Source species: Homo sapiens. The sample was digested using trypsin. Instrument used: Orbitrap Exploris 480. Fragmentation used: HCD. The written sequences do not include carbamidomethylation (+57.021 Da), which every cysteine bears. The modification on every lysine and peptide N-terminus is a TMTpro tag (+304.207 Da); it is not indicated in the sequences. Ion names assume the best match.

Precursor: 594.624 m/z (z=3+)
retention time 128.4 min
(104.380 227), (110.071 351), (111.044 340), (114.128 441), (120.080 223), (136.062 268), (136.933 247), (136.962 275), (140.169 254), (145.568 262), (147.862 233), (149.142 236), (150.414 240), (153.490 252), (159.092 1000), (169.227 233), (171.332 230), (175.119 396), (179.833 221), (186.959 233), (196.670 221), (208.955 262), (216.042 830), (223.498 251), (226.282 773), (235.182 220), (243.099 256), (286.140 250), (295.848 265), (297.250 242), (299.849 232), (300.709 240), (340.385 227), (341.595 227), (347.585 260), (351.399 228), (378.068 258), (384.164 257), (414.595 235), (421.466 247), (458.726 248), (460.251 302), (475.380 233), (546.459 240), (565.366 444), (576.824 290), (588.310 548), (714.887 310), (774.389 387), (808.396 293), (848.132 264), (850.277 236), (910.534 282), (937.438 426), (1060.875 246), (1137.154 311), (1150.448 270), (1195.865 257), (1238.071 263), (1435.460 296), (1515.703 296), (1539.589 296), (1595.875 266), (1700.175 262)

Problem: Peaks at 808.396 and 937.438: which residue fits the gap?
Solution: Observed 129.042, residue mass 129.043, matched to glutamate (E).

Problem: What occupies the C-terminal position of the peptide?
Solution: Arginine [R].

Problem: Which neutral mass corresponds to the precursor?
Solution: Neutral mass = 3 × (m/z − 1.00728) = 1780.850 Da.

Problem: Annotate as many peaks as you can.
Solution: [(175.119, "y1 +R"), (460.251, "y4 +GVE"), (588.310, "y5 +Q"), (774.389, "y6 +W"), (565.366, "b2 +FI"), (808.396, "b3 +Y[+79.9663]"), (937.438, "b4 +E"), (286.140, "internal-GVE"), (120.080, "imm F"), (159.092, "imm W"), (216.042, "imm Y(ph)")]

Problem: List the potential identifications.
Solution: FIY[+79.9663]EAWQGVER
Certainty: confident

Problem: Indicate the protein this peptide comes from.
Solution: Mapk-regulated corepressor-interacting protein 1 (MCRIP1, C9JLW8), residues 39 to 49.

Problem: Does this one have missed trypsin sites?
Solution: No missed sites.